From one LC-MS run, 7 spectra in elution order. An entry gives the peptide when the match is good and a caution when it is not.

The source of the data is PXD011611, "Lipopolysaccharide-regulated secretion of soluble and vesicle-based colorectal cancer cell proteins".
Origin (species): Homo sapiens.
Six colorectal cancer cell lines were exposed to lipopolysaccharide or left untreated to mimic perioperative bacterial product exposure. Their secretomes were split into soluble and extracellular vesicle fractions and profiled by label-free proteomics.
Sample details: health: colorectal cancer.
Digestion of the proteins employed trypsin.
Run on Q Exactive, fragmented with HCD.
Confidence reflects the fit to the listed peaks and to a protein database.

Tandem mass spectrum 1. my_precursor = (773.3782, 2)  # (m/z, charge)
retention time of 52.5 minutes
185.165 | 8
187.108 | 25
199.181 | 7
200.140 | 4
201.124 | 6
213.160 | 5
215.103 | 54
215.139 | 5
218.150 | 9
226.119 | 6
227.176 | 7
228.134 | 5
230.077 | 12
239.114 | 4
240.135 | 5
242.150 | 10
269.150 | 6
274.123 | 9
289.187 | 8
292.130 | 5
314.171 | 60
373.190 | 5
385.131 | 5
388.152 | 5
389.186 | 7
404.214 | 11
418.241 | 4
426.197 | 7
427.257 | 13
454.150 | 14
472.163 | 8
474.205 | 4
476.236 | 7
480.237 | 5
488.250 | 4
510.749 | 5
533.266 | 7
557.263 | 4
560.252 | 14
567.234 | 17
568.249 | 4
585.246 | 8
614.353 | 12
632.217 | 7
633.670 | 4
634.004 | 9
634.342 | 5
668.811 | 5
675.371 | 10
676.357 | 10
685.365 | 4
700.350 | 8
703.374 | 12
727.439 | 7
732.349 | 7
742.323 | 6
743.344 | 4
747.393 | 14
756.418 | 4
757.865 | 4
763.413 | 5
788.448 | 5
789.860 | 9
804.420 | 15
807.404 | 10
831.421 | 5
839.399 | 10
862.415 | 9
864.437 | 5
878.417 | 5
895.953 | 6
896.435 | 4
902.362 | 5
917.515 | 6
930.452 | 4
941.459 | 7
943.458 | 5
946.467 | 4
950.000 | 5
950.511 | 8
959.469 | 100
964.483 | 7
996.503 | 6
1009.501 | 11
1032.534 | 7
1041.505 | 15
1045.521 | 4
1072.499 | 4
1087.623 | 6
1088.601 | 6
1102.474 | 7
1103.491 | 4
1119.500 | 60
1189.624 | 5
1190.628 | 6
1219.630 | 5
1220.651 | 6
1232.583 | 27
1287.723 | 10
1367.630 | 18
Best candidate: DVVIC(+57.02)PDASLE(+14.02)DAK
Confidence: 75%
Lower-ranked matches: DVVIC(+57.02)PDASLED(+14.02)AK, 15%
The doubt is over which residue is modified.
Labelled peaks under the best match:
185.165	int. VI-CO
187.108	a2
200.140	y2-H2O
201.124	y2-NH3
213.160	int. VI
215.103	b2
218.150	y2
274.123	int. IC(+57.02)
314.171	b3
373.190	int. VIC(+57.02)
427.257	b4
476.236	y4
480.237	y9++
560.252	y10++
676.357	y6
747.393	y7
862.415	y8
941.459	y9-H2O
959.469	y9
1102.474	y10-NH3
1119.500	y10
1232.583	y11

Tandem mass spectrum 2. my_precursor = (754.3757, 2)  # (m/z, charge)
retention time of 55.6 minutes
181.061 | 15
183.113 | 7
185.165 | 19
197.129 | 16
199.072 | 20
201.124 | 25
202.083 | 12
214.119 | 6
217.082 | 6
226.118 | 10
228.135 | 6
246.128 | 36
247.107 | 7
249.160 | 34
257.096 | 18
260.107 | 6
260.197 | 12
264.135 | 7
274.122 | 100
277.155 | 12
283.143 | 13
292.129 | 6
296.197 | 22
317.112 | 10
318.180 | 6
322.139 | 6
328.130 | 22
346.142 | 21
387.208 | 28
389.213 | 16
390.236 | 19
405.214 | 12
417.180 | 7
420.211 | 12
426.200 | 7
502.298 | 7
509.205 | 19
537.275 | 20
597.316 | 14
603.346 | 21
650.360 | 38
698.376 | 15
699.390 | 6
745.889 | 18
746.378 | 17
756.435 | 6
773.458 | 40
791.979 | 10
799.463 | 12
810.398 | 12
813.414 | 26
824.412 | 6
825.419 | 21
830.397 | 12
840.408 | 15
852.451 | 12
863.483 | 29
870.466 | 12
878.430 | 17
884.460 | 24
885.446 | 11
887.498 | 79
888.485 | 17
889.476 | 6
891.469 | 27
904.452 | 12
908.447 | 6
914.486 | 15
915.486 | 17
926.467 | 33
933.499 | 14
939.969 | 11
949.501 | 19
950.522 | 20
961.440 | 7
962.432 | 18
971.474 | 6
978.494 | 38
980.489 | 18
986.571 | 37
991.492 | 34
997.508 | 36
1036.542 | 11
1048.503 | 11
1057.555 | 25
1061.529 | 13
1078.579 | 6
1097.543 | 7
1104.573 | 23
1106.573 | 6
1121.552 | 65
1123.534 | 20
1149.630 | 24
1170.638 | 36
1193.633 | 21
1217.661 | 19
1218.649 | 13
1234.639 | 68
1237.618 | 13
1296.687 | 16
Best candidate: IC(+57.02)LE(+14.02)DNVLM(+15.99)SGVK
Confidence: 90%
Labelled peaks:
246.128	a2
274.122	b2
387.208	b3
390.236	y4
417.180	int. C(+57.02)LE(+14.02)
537.275	y5
650.360	y6
978.494	y9
1057.555	y10-CH4SO
1121.552	y10
1170.638	y11-CH4SO
1234.639	y11

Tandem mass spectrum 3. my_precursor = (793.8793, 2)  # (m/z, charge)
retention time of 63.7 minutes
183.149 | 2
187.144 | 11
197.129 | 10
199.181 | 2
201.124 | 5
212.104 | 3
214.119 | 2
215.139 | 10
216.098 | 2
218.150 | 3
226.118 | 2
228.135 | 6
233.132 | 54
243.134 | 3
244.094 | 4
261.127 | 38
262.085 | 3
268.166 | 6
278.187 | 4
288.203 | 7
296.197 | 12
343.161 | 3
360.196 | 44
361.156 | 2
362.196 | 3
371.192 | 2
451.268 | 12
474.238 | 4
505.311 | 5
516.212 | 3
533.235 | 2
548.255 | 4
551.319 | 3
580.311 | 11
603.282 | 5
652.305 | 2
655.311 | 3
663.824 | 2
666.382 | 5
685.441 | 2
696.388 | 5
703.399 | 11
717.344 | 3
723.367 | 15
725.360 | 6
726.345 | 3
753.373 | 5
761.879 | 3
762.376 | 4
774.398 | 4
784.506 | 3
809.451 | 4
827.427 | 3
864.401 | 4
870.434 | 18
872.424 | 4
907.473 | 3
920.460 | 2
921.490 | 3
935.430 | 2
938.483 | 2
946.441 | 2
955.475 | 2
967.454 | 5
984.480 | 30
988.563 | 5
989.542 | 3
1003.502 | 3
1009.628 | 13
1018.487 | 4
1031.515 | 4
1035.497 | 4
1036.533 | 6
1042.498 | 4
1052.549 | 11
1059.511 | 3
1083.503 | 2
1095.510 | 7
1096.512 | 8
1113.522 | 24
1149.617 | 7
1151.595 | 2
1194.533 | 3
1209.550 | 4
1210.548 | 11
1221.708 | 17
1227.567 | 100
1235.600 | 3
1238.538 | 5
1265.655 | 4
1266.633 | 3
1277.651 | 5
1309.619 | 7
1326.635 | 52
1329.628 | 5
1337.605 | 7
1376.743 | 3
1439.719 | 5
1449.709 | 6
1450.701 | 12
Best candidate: M(+15.99)LVNENFE(+14.02)EYLR
Confidence: 90%
Labelled peaks:
197.129	b2-CH4SO
214.119	int. VN
216.098	int. NE-CO
233.132	a2
244.094	int. NE
261.127	b2
288.203	y2
296.197	b3-CH4SO
343.161	int. VNE
360.196	b3
451.268	y3
474.238	b4
548.255	y8-H2O++
580.311	y4
603.282	b5
655.311	y10-NH3++
663.824	y10++
723.367	y5
761.879	precursor-CH4SO++
762.376	precursor-CH4SO++ 13C
864.401	b7
870.434	y6
967.454	y7-NH3
984.480	y7
1095.510	y8-H2O
1096.512	y8-H2O 13C
1113.522	y8
1209.550	y9-H2O
1210.548	y9-NH3
1227.567	y9
1309.619	y10-NH3
1326.635	y10
1439.719	y11

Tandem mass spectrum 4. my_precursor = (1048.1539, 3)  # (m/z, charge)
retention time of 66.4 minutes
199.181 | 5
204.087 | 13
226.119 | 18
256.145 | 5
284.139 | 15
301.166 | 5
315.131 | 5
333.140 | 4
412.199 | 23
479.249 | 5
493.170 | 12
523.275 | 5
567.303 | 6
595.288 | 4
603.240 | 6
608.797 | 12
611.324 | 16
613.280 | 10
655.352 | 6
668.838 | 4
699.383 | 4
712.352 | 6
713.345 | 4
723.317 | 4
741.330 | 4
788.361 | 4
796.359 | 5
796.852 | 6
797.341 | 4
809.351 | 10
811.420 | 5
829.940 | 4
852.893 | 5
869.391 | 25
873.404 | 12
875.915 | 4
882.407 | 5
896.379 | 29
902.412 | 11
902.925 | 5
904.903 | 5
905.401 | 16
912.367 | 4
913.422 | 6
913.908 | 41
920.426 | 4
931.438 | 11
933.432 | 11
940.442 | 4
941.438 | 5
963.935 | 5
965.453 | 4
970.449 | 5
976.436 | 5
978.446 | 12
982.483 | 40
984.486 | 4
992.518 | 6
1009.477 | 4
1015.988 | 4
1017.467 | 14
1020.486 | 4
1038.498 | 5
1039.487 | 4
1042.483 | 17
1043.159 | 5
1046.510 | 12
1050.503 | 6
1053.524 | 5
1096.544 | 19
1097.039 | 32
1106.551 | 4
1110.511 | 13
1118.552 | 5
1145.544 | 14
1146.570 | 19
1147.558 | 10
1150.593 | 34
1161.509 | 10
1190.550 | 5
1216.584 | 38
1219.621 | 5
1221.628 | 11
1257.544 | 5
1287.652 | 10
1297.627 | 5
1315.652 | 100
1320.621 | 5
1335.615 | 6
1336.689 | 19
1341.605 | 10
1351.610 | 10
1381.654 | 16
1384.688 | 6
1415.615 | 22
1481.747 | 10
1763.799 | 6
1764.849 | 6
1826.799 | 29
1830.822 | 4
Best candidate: KAFC(+57.02)SFQIYAVPWQGTM(+15.99)TLSKSTC(+57.02)QDA as its M+1 isotope
Confidence: 99%
Labelled peaks:
256.145	int. PW-CO
284.139	int. PW
315.131	y3-H2O
333.140	y3
412.199	int. PWQ
493.170	y4
608.797	b10++
809.351	y7
869.391	b7
896.379	y8
904.903	y16-H2O++
905.401	y16-NH3++
913.908	y16++
965.453	b8-NH3
982.483	b8
1110.511	y10
1145.544	b9
1216.584	b10
1257.544	y11
1287.652	a11
1297.627	b11-H2O
1315.652	b11
1351.610	y13-CH4SO
1415.615	y13
1826.799	y16

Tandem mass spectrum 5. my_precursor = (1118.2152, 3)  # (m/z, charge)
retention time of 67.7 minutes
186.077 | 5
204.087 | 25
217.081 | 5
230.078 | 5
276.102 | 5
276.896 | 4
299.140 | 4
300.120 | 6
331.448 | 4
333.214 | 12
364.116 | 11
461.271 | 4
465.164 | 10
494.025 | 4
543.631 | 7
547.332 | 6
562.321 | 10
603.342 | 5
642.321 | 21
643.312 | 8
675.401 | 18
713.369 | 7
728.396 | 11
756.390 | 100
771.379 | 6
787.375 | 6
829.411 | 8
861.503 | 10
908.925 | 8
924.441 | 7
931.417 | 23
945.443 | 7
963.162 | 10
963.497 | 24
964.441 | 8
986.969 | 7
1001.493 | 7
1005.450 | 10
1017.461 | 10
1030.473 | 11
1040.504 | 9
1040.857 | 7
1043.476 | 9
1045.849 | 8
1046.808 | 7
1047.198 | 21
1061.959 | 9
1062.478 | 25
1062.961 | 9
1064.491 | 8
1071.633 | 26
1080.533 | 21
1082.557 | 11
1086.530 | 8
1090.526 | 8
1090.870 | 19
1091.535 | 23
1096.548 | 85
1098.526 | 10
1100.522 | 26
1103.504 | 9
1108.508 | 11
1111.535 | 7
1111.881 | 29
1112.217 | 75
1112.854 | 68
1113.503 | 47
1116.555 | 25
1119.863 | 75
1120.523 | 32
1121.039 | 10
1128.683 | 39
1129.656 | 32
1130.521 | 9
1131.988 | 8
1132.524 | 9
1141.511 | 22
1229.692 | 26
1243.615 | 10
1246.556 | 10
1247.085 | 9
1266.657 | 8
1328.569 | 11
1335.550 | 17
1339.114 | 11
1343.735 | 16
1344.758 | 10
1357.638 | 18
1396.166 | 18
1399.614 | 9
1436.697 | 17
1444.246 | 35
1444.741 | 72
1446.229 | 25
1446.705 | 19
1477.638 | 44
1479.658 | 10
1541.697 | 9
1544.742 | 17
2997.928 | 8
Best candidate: SEM(+15.99)TPEELQKREEEEFNTGPLSVLTQSVK as its M+1 isotope
Confidence: 85%
Labelled peaks:
217.081	b2
300.120	b3-CH4SO
333.214	y3
364.116	b3
461.271	y4
465.164	b4
562.321	y5
675.401	y6
861.503	y8
931.417	b15++
1045.849	y27+++
1061.959	b17++
1071.633	y10
1096.548	precursor-CH4SO+++
1103.504	b18-H2O++
1111.881	precursor-H2O+++
1112.217	precursor-NH3+++
1128.683	y11
1131.988	b19-H2O++
1229.692	y12
1266.657	y22++
1339.114	b23++
1343.735	y13
1444.246	y25++
1444.741	y25++ 13C
1544.742	b27-H2O++

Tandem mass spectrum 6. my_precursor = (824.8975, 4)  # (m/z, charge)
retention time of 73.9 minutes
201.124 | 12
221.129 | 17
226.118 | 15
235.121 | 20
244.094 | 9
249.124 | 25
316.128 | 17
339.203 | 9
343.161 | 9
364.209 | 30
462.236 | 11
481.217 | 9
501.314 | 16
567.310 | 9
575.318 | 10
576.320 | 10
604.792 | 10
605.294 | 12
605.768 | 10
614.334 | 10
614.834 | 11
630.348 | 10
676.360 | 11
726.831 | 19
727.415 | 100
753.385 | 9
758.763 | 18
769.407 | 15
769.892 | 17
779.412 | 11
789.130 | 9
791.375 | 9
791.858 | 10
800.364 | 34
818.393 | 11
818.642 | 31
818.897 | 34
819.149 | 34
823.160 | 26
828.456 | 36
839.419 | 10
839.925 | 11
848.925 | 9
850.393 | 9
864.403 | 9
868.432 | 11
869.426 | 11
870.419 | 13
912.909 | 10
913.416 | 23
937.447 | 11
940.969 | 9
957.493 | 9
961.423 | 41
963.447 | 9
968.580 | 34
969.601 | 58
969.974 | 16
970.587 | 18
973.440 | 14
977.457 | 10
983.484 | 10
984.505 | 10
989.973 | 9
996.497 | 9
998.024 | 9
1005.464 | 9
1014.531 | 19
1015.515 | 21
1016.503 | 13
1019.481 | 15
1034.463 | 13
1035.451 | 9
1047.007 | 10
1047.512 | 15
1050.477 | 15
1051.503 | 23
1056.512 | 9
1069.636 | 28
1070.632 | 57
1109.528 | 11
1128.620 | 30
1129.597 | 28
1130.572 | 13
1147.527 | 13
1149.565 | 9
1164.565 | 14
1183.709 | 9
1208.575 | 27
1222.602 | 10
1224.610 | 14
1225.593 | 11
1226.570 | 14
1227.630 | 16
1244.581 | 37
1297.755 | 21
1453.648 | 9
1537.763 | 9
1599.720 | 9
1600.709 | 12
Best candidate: QFRPPM(+15.99)GGYC(+57.02)IEFPAGLIDDGETPEAAALR as its M+2 isotope
Confidence: 85%
Labelled peaks:
226.118	int. PAG
339.203	int. PAGL
343.161	int. EAAA
364.209	y7++
501.314	y5
605.768	b10++
630.348	y6
726.831	b12++
727.415	y7
791.858	b13-NH3++
800.364	b13++
828.456	y8
839.419	y17-H2O++
839.925	y17-NH3++
869.426	b8-H2O
912.909	b16++
913.416	b16++ 13C
957.493	y9
996.497	y10-H2O
1014.531	y10
1050.477	b9
1226.570	y12-H2O
1244.581	y12
1599.720	b13

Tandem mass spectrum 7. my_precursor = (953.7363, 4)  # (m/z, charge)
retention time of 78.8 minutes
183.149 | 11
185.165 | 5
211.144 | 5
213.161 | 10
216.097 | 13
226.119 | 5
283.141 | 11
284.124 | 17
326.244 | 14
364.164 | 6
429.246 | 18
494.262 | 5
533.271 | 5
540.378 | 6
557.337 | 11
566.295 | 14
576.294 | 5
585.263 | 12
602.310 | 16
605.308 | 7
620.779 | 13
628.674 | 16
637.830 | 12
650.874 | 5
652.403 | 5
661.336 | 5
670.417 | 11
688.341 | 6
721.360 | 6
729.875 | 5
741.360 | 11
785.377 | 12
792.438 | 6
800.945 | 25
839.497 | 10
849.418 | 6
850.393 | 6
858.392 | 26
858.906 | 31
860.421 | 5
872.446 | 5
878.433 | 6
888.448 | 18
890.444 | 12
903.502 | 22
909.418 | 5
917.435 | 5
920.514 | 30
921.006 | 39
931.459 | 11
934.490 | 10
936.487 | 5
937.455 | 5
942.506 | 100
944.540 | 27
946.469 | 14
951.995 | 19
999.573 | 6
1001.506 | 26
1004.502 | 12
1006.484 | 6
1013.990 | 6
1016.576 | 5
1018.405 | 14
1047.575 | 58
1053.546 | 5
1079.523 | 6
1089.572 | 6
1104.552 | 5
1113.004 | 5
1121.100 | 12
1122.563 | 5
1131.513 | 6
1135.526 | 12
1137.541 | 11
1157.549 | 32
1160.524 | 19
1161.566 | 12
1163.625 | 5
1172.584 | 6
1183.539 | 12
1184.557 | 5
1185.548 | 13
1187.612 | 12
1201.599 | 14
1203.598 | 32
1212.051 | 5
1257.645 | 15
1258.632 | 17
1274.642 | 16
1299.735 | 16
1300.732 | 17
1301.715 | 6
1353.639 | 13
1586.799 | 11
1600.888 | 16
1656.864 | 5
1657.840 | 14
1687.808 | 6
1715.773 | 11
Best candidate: SQGEKEM(+15.99)YTLGITNFPIPGEPGFPLNAIYAKPANK as its M+3 isotope
Confidence: 70%
Lower-ranked matches: SQGEKEM(+15.99)YTLGITN(+0.98)FPIPGEPGFPLNAIYAKPANK as its M+2 isotope, 20%
A deamidated peptide is hard to tell from a heavier isotope of the unmodified one.
Labelled peaks under the best match:
216.097	b2
283.141	int. PAN
284.124	int. PGE
429.246	y4
494.262	int. PIPGE
557.337	y5
585.263	int. PGEPGF
620.779	b11++
628.674	y18+++
792.438	y15-NH3++
800.945	y15++
858.392	b15++
942.506	y18++
1047.575	y20++
1121.100	y21++
1183.539	b10
1299.735	y12
1300.732	y12 13C
1353.639	b12
1600.888	y15
1687.808	a15
1715.773	b15